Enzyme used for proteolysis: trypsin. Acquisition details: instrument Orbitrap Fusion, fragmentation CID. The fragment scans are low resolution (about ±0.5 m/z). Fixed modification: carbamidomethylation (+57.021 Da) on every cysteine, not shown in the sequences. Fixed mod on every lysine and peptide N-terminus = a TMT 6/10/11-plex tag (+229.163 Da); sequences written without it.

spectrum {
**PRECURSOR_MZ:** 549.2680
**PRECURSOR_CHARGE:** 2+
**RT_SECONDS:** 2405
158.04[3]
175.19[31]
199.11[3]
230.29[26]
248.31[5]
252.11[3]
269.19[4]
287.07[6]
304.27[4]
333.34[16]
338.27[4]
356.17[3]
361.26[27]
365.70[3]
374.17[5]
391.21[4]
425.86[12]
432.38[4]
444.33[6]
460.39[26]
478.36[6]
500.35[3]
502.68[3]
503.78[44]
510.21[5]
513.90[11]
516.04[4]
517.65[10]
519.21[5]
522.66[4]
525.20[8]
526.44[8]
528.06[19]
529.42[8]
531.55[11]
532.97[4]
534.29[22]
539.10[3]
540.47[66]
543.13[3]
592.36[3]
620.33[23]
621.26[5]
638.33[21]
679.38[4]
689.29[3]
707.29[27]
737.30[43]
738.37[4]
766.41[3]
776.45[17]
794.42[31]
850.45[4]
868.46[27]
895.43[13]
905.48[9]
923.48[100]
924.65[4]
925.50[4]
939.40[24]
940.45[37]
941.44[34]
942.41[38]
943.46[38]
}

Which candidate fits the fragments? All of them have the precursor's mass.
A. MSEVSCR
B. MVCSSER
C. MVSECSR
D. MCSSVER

Best fit: B
The number of matched b and y ions is 4 for A, 12 for B, 6 for C and 6 for D.

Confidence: 0.99
Assignments:
158.04	y1-NH3
175.19	y1
304.27	y2
333.34	a1
361.26	b1
374.17	y3-NH3
391.21	y3
432.38	a2
460.39	b2
478.36	y4
540.47	p-H2O 2+
592.36	a3
620.33	b3
638.33	y5
679.38	a4
689.29	b4-H2O
707.29	b4
737.30	y6
738.37	y6 isotope
766.41	a5
776.45	b5-H2O
794.42	b5
895.43	a6
905.48	b6-H2O
923.48	b6
924.65	b6 isotope